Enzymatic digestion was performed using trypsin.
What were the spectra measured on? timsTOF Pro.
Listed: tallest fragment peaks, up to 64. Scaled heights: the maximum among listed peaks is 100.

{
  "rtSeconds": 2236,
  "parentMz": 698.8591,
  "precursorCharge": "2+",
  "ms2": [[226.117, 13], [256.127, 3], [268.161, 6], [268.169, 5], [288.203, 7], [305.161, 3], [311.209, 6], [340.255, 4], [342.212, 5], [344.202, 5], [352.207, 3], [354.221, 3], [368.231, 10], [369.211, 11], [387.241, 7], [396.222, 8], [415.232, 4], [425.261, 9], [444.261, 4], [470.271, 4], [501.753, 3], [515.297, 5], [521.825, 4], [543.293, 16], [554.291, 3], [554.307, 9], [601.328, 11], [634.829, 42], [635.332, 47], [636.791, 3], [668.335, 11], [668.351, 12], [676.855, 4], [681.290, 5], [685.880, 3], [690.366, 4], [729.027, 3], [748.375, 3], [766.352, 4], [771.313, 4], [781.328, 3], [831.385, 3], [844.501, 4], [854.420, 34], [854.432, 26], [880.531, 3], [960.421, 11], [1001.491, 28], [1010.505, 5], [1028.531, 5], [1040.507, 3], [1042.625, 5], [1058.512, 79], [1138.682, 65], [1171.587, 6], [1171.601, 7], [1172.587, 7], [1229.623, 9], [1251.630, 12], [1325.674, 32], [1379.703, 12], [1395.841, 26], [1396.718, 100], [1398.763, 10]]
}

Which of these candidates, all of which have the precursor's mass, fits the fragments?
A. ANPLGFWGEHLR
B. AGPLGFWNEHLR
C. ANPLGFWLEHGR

Answer: B (AGPLGFWNEHLR). Matched b and y ion counts: 6 for A, 13 for B and 4 for C.

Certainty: firm, 99%
Matched peaks:
- y(2), 288.203
- y(3), 425.261
- y(4), 554.307
- y(5), 668.351
- y(6), 854.432
- y(7), 1001.491
- y(8), 1058.512
- y(9), 1171.601
- y(10)(2+), 634.829
- y(11), 1325.674
- b(3), 226.117
- b(5), 396.222
- b(6), 543.293
- y(8)-H2O, 1040.507
- y(10)-NH3, 1251.630
- a(5), 368.231
- a(6), 515.297
- precursor, 1396.718
- int. PLGF, 415.232
- y(10)(2+) iso1, 635.332